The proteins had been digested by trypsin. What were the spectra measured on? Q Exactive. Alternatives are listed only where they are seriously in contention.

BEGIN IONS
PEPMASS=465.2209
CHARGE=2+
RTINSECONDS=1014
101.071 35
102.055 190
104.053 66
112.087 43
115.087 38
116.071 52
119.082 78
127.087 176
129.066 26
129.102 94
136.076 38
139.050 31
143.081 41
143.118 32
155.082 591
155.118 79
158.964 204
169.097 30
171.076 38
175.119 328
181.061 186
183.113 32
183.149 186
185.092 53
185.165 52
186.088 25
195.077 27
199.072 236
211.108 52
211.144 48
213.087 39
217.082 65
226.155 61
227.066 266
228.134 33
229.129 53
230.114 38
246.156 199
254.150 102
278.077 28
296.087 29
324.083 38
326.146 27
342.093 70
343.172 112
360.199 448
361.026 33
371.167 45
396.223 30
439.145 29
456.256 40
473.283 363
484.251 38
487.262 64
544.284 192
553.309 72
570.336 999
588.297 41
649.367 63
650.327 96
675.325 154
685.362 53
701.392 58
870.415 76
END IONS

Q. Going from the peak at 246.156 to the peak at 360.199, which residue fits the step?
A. The gap equals 114.043 and corresponds to asparagine (N), which has a residue mass of 114.043.

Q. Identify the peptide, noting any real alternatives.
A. EDDPLNAR (99%)

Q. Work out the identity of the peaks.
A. 102.055 [a1], 112.087 [Imm-R-NH3], 175.119 [y1], 183.149 [internal PL-CO], 185.092 [internal DP-CO], 186.088 [internal NA], 211.144 [internal PL], 213.087 [internal DP], 217.082 [a2], 227.066 [b2-H2O], 228.134 [internal LN], 229.129 [y2-NH3], 246.156 [y2], 342.093 [b3-H2O], 343.172 [y3-NH3], 360.199 [y3], 396.223 [internal PLNA], 439.145 [b4-H2O], 456.256 [y4-NH3], 473.283 [y4], 553.309 [y5-NH3], 570.336 [y5], 685.362 [y6]

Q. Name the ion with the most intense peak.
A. Peak m/z 570.336 -> y5: the last 5 residues (PLNAR), charge 1+.

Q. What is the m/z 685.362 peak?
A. Ion y6 is the peak at m/z 685.362: the last 6 residues (DPLNAR), charge 1+.

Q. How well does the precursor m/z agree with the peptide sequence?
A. The computed m/z is 465.2198; the error is therefore +2.4 ppm.

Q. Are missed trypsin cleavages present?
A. The peptide contains none.